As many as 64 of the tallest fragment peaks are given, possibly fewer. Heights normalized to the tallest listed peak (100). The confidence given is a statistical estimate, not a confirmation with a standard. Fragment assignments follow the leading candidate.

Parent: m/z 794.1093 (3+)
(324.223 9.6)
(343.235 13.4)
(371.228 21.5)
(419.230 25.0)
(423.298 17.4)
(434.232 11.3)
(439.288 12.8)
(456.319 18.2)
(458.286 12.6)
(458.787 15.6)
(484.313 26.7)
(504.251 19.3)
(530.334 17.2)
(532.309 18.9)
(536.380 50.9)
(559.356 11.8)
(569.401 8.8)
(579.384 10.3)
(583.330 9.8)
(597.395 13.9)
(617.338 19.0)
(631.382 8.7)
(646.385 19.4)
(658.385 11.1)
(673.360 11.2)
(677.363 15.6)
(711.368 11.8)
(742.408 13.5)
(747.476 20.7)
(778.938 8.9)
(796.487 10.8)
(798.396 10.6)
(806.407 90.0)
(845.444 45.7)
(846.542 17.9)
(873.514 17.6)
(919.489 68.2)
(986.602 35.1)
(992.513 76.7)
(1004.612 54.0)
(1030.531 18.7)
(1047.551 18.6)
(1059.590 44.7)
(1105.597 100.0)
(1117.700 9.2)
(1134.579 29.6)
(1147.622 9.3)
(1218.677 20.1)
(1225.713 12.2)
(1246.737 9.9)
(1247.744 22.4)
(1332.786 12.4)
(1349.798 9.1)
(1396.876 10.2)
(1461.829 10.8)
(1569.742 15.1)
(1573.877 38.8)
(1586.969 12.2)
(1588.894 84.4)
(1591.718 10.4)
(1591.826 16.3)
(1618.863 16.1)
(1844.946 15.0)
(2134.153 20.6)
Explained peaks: y5 at 530.334 | y6 +M(ox) at 677.363 | y7 +E at 806.407 | y8 +I at 919.489 | y9 +Q at 1047.551 | y10 +S at 1134.579 | y17 at 1844.946 | b4 at 423.298 | b5 +L at 536.380 | b7 +PN at 747.476 | b8 +V at 846.542 | b10 +SA at 1004.612 | b11 +L at 1117.700 | b12 +E at 1246.737 | b14 +SQ at 1461.829 | y7-CH4SO at 742.408 | y9-NH3 at 1030.531 | b10-H2O at 986.602 | int VSAL at 371.228
Interpretation: VPLLLPNVSALESQIEM(ox)GNIVK - very high
Calculated mass: 2379.3083 Da | Mass error: -0.9 ppm | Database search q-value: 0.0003 | Protein's organism: Mus musculus | Measured neutral mass: 2379.306 Da | Order not shown by the fragments: V1-L4, P6-N7, S9-A10, G18-K22

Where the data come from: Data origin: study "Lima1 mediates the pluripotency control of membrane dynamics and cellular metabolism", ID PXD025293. The sample was obtained from Mus musculus. Conditions of this sample: treatment: proximity-dependent biotinylation of Lima1 interactors; extract: anti-biotin antibody enrichment of biotinylated peptides. Proteins were subjected to digestion with trypsin. The mass spectrometer used for acquisition was timsTOF Pro. Multiply charged fragments may be listed at their singly charged m/z, since the data were charge-deconvoluted.